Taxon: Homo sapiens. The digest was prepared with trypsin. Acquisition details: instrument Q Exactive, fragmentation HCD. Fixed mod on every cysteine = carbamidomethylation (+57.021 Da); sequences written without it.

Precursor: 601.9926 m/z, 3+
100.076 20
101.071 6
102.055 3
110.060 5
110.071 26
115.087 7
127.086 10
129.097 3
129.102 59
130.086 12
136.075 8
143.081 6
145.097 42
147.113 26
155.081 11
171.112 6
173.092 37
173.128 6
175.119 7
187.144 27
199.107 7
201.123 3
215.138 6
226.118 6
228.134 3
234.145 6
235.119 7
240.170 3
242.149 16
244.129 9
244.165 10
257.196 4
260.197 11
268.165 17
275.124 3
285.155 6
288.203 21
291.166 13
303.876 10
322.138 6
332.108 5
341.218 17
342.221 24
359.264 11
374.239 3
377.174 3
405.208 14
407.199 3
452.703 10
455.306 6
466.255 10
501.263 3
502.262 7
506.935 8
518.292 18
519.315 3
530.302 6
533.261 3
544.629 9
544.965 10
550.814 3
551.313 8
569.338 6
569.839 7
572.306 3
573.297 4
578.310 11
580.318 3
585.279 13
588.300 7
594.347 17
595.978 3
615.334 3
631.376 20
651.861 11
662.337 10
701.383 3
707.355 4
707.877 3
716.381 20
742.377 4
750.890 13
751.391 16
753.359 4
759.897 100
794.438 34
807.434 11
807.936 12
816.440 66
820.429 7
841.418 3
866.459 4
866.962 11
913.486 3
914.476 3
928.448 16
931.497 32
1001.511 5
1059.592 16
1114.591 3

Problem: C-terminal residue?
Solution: K (lysine).

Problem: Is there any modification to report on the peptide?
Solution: No, none to report.

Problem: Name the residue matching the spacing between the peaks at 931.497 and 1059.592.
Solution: The match is lysine (K): gap 128.095, residue mass 128.095.

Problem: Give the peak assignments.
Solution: y1 +K at 147.113 | y2 +S at 234.145 | y3 +G at 291.166 | y4 +N at 405.208 | y5 +L at 518.292 | y6 +I at 631.376 | y7 +Y at 794.438 | y8 +H at 931.497 | y8^2 at 466.255 | y9 +K at 1059.592 | y9^2 at 530.302 | y10^2 +K at 594.347 | y11^2 +D at 651.861 | y12^2 +E at 716.381 | y13^2 +S at 759.897 | y13^3 at 506.935 | y14^2 +L at 816.440 | y14^3 at 544.629 | y15^2 +T at 866.962 | y15^3 at 578.310 | b2 +AT at 173.092 | y1-H2O at 129.102 | y1-NH3 at 130.086 | y5-NH3 at 501.263 | y8-H2O at 913.486 | y8-NH3 at 914.476 | y13-H2O^2 at 750.890 | y13-NH3^2 at 751.391 | y14-H2O^2 at 807.434 | b2-H2O at 155.081 | b3-H2O at 268.165 | b15-H2O^2 at 820.429 | a2 at 145.097 | int. LS-CO at 173.128 | int. TL-CO at 187.144 | int. LS at 201.123 | int. TL at 215.138 | int. LN at 228.134 | int. DK at 244.129 | int. KK at 257.196 | int. LNG at 285.155 | int. SED at 332.108 | int. ILN at 341.218 | immonium E at 102.055 | immonium H at 110.071 | immonium Y at 136.075 | y14^3 M+1 at 544.965 | y14-H2O^2 M+1 at 807.936

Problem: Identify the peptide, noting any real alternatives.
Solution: ATLSEDKKHYILNGSK
Match confidence: 99%